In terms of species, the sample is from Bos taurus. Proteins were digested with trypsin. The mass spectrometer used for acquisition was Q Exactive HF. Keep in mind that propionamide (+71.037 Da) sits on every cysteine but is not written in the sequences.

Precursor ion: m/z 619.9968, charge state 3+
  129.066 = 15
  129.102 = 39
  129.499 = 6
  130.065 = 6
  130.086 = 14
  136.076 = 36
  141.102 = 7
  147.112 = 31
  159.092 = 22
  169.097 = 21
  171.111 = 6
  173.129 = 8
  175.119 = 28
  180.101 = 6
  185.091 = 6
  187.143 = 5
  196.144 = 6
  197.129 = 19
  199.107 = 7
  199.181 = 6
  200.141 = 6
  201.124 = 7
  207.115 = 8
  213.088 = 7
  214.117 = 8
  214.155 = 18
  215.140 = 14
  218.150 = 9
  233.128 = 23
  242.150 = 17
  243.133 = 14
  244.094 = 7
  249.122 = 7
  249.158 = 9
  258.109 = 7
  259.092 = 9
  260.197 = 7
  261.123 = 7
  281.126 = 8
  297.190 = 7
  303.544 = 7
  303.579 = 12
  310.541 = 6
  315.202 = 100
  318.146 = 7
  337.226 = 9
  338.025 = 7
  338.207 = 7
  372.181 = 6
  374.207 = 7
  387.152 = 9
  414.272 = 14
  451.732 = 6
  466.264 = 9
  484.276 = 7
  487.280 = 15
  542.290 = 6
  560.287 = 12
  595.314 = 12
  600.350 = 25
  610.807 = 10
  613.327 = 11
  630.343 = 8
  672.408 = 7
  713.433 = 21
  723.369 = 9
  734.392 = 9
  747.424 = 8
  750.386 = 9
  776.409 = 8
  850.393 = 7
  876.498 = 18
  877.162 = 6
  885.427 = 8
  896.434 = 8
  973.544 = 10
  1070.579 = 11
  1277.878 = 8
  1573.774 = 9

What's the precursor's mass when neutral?
By the relation M = (m/z − 1.00728) × 3, M is 1856.969 Da.

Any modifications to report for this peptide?
None to report.

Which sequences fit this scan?
QIIEEQSGPYIWVPAK
Conf.: 99%

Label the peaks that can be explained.
y(1)-18	129.102
y(1)-17	130.086
immonium Y	136.076
int PA-28	141.102
y(1)	147.112
immonium W	159.092
int PA	169.097
int VP	197.129
y(2)-18	200.141
y(2)-17	201.124
a(2)	214.155
int IE-28	215.140
y(2)	218.150
int PY-28	233.128
b(2)	242.150
int IE	243.133
int EQ	258.109
int EE	259.092
int PY	261.123
y(3)-18	297.190
y(3)	315.202
int GPY	318.146
b(3)-18	337.226
b(3)-17	338.207
int PYI	374.207
int EEQ	387.152
y(4)	414.272
b(4)-18	466.264
b(4)	484.276
y(8)^2	487.280
int PYIW	560.287
b(5)-18	595.314
y(5)	600.350
y(6)	713.433
b(6)-18	723.369
y(7)	876.498
b(8)	885.427
y(8)	973.544

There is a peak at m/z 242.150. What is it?
You are looking at b(2) at m/z 242.150, which corresponds to the first 2 residues (QI), charge 1+.

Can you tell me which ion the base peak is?
The signal at m/z 315.202 corresponds to y(3), namely the last 3 residues (PAK), charge 1+.